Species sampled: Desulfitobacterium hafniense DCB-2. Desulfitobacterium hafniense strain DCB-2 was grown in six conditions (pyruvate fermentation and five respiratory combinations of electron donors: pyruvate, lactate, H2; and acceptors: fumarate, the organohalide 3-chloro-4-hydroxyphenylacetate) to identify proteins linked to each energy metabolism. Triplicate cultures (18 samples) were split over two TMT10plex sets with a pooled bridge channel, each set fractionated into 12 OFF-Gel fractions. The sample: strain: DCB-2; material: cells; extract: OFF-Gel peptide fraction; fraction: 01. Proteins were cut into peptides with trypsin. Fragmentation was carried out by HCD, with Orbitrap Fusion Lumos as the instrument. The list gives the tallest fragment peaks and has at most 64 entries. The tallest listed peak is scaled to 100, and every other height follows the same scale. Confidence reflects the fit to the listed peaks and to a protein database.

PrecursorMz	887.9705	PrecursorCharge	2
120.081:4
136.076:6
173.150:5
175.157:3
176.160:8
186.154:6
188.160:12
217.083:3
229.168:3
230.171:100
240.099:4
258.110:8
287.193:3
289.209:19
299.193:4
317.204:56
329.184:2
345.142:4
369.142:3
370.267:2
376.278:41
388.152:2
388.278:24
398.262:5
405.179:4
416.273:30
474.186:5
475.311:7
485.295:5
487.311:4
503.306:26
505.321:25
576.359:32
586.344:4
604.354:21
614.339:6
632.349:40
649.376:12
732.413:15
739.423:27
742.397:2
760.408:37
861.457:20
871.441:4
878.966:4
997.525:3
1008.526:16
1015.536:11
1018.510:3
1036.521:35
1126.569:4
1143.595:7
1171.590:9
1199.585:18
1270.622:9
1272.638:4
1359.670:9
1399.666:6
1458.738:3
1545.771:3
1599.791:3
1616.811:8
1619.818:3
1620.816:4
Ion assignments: tag ion at 230.171; b1 at 317.204; y1 at 376.278; b4 at 632.349; b5 at 760.408; b7 at 1036.521; y3 at 576.359; b2 at 416.273; y4 at 739.423; b3 at 503.306; y2 at 505.321; a2 at 388.278; a4 at 604.354; a1 at 289.209; b8 at 1199.585; a7 at 1008.526; a5 at 732.413; y6 at 1015.536; a8 at 1171.590; b9 at 1270.622; y9 at 1359.670; int. EQ at 258.110; a3 at 475.311; y7 at 1143.595; imm(Y) at 136.076; b4-H2O at 614.339; b10 at 1399.666; int. SEQE at 474.186; b3-H2O at 485.295; b2-H2O at 398.262; int. SEQ at 345.142; int. EQ-H2O at 240.099; int. QEF at 405.179; b6-H2O at 871.441; y7-NH3 at 1126.569; imm(F) at 120.081; prec-H2O^2 at 878.966; y2-H2O at 487.311; y8 at 1272.638; y6-H2O at 997.525; b7-H2O at 1018.510; int. SE at 217.083; y10 at 1458.738; b5-H2O at 742.397
Rank 1: [TMT6plex]-SVSEQEFYAEK[TMT6plex]
Confidence: 0.99
Close rivals: none in contention
Formula: C74[13C]8H125N15[15N]2O26
Error: +4.2 ppm
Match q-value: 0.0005
Organism: Desulfitobacterium hafniense
Cleavage: one end was not made by the enzyme
Residues whose order the peaks leave open: E6-F7